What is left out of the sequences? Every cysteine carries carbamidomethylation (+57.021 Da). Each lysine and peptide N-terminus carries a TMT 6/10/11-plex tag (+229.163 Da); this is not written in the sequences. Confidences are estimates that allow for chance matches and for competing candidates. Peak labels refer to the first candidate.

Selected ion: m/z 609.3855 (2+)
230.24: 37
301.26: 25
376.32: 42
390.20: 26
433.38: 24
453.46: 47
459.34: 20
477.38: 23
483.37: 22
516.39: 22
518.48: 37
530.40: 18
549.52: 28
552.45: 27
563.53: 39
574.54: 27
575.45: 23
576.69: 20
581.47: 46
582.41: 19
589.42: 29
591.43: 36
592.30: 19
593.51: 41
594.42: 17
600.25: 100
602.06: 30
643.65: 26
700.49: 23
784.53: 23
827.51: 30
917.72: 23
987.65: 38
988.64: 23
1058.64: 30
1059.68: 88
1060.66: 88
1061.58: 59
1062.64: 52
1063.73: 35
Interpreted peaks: 376.32 = y1 +K | 518.48 = y3 +AA | 589.42 = y4 +A | 917.72 = y8 | 301.26 = b1 +A | 459.34 = b3 +AS | 516.39 = b4 +G | 700.49 = b6 +LA | 600.25 = precursor-H2O++
Plausible peptides:
#1 AASGLAAAK [0.98]
Mods: only the fixed ones | Monoisotopic mass: 1216.7545 Da | Intensity explained: 23% | Bond coverage: 6 of 8 | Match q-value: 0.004 | Specificity: one end was not made by the enzyme

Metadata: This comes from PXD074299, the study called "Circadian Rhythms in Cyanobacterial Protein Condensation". In terms of species, the sample is from Synechococcus elongatus PCC 7942 = FACHB-805. Recorded for this sample: strain: PCC 7942; time: dusk; extract: soluble supernatant fraction. The digestion used trypsin. Fragmentation: CID; instrument: Orbitrap Fusion Lumos. Low-resolution MS/MS; allow 0.5 m/z on fragment masses.